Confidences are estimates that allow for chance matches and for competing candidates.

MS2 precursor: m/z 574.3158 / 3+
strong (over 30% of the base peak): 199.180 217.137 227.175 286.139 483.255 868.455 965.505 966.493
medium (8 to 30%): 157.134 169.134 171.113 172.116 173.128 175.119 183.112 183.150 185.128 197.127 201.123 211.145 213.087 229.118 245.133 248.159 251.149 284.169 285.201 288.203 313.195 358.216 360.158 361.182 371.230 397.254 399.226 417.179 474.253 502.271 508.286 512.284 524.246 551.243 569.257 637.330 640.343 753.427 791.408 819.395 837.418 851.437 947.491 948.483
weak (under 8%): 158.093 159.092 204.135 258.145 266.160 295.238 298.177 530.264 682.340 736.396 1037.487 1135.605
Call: ILMLDGLPN[+0.9840]LQDLHK, probability 0.98
PTMs: deamidation on N9 | Chemical formula: C77H129N19O23S | Calculated mass: 1719.9229 Da | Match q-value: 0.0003 | From protein: Bacterioferritin (bfr, Q1LRU2) | Residues: 62-76 | Observed mass: 1719.926 Da
Peak annotations:
y8: 965.505
a2: 199.180
int. LDG: 286.139
b2: 227.175
y8^2: 483.255
int. LM-CO: 217.137
y7: 868.455
y6: 753.427
y2: 284.169
int. LM: 245.133
int. PN[+0.9840]LQD: 569.257
y7-NH3: 851.437
y8-H2O: 947.491
int. MLDG: 417.179
int. PN[+0.9840]: 213.087
int. LDGL: 399.226
y8-H2O^2: 474.253
int. LD: 229.118
int. GL: 171.113
y5: 640.343
y4: 512.284
y8-NH3: 948.483
int. LD-CO: 201.123
y3: 397.254
int. MLD: 360.158
int. LP: 211.145
int. LH: 251.149
int. LP-CO: 183.150
b3: 358.216
y2-H2O: 266.160
y10: 1135.605
int. PN[+0.9840]LQDL: 682.340
y6-NH3: 736.396

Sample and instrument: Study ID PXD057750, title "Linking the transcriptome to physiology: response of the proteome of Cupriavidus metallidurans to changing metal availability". Species sampled: Cupriavidus metallidurans CH34. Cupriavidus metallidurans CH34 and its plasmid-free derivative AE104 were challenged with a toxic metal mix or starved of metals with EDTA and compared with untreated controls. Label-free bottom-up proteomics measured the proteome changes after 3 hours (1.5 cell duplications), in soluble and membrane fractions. Sample details: medium: Tris-buffered mineral salt medium with sodium gluconate. The proteins underwent trypsin digestion. Precursors were fragmented using HCD; instrument: Orbitrap Exploris 480.